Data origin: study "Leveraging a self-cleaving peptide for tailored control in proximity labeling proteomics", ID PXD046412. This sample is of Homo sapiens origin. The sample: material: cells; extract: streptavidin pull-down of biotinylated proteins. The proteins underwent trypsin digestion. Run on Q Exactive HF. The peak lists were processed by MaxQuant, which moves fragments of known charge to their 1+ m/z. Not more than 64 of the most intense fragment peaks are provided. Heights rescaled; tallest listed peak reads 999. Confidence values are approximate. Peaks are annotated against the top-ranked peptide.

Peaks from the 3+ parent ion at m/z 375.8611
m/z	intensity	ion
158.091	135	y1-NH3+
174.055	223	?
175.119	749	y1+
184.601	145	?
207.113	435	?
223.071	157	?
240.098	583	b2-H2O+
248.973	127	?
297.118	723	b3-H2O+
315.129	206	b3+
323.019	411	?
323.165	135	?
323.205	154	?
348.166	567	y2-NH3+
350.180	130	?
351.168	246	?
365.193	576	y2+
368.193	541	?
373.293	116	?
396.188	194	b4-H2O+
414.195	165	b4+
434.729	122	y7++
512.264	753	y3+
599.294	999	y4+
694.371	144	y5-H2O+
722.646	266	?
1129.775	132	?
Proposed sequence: EQGVLSFW[Trp->Kynurenin]R (fairly confident, 90%)
Molecular formula: C51H76N14O15 | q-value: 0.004 | Neutral mass: 1124.561 Da